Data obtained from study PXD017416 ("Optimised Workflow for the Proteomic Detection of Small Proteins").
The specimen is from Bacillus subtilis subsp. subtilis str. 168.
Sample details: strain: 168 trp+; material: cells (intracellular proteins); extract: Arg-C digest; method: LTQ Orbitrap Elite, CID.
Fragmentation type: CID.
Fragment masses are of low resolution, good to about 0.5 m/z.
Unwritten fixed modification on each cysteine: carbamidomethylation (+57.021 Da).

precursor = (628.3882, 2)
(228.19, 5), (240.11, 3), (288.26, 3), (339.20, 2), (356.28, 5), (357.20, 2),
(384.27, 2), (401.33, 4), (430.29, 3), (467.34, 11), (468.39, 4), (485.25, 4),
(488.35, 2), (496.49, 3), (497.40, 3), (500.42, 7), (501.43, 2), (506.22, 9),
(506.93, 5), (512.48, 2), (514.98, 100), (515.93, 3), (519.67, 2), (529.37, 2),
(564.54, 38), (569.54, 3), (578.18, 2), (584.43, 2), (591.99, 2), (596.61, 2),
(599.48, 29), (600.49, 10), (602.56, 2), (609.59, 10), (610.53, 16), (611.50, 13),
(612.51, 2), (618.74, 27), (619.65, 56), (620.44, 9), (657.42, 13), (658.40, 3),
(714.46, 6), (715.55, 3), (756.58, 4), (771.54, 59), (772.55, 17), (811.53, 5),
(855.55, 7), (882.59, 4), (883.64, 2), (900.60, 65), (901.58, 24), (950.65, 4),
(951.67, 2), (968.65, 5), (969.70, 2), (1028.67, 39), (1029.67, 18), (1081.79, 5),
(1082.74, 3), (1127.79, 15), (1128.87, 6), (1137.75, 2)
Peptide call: KVKEGDVVIIR
Confidence in the match: firm, 99%
Modified residues: none | Elemental formula: C56H102N16O16 | Calculated mass: 1254.7660 Da | Error: -3.3 ppm | Matched intensity: 80% | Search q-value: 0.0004 | Protein's organism: Bacillus subtilis | Neutral mass: 1254.762 Da | Stretches of unproven order: none
Assigned peaks: b(2) 228.19, y(2) 288.26, b(3)-NH3 339.20, b(3) 356.28, y(3)-NH3 384.27, y(3) 401.33, b(4)-H2O 467.34, y(4) 500.42, y(4) 13C 501.43, y(9)++ 514.98, y(10)++ 564.54, y(5) 599.48, y(5) 13C 600.49, prec-H2O++ 619.65, b(6) 657.42, b(6) 13C 658.40, y(6) 714.46, y(6) 13C 715.55, b(7) 756.58, y(7) 771.54, y(7) 13C 772.55, b(8) 855.55, y(8)-H2O 882.59, y(8) 900.60, y(8) 13C 901.58, b(9)-H2O 950.65, b(9) 968.65, b(9) 13C 969.70, y(9) 1028.67, y(9) 13C 1029.67, b(10) 1081.79, b(10) 13C 1082.74, y(10) 1127.79, y(10) 13C 1128.87